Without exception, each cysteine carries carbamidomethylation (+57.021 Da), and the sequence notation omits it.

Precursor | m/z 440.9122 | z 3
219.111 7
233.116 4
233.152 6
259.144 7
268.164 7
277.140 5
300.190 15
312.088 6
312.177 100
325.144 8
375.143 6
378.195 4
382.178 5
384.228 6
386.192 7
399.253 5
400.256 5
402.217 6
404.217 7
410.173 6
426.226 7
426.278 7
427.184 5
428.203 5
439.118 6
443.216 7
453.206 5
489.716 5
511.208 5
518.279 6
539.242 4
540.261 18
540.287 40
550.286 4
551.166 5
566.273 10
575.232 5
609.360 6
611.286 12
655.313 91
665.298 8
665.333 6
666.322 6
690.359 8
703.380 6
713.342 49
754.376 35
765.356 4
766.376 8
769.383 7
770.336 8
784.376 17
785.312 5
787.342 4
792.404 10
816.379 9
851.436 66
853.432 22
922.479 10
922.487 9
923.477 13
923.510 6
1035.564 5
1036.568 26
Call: VSVIAPVDLDHR - high
Elemental formula: C58H97N17O18
Protein match: Dihydrofolate synthase/folylpolyglutamate synthase (CCNA_03655, A0A0H3CDY1)
Protein's organism: Caulobacter vibrioides
Measured neutral mass: 1319.715 Da
Residues the ladder does not order: V1-V3, L9-D10, H11-R12
Ions assigned: {"b3-H2O": 268.164, "int(SVI)": 300.190, "y2": 312.177, "b4": 399.253, "y3-NH3": 410.173, "y7^2": 426.226, "int(VDLD)": 443.216, "y9^2": 518.279, "int(PVDLD)": 540.261, "y4": 540.287, "y5": 655.313, "y6": 754.376, "y7": 851.436, "y8": 922.479, "y9": 1035.564}

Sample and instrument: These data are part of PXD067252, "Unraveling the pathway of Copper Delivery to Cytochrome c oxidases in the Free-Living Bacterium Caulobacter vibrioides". Source organism: Caulobacter vibrioides NA1000. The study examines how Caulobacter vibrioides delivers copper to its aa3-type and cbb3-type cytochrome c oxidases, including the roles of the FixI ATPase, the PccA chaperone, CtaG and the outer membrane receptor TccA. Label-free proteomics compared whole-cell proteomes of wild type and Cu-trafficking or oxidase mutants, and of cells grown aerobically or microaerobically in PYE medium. Experimental condition: strain: NA1000; material: whole cells. For digestion, trypsin was used. The instrument in this experiment was timsTOF Pro.